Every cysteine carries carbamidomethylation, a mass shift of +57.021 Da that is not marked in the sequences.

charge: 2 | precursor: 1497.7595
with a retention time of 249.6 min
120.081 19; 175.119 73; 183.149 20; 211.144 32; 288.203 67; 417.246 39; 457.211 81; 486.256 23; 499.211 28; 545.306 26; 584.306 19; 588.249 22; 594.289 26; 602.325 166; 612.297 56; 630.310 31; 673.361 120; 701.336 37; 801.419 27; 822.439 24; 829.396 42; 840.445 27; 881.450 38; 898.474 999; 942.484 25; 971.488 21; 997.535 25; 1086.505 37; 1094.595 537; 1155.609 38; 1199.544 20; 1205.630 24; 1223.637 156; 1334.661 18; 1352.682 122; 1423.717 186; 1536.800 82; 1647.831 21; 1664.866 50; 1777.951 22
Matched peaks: 175.119 y1, 183.149 internal-PL-CO, 211.144 internal-PL, 288.203 y2, 417.246 y3, 457.211 internal-PLMD, 486.256 b5, 545.306 y4, 588.249 internal-PLMDM, 602.325 y5, 612.297 b7-H2O, 630.310 b7, 673.361 y6, 701.336 internal-PLMDML, 801.419 y7, 822.439 b9-H2O, 840.445 b9, 881.450 y8-NH3, 898.474 y8, 971.488 b10, 997.535 y9, 1086.505 b11, 1094.595 y10, 1199.544 b12-H2O, 1205.630 y11-H2O, 1223.637 y11, 1334.661 y12-H2O, 1352.682 y12, 1423.717 y13, 1536.800 y14, 1647.831 y15-NH3, 1664.866 y15, 1777.951 y16
Assignment: LLGSDGSPLMDMLQLAEEPVPQAGQELR
How sure: 99%
Mods: none; Chemical formula: C128H212N34O44S2; Calculated mass: 2993.4838 Da; Mass error: +6.9 ppm; Intensity explained: 94%; Organism: Homo sapiens; Neutral mass: 2993.504 Da

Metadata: The sample comes from Homo sapiens. Sample conditions: material: cell line; strain: SNU119. The peptides come from proteins digested with trypsin. Frag. method: HCD.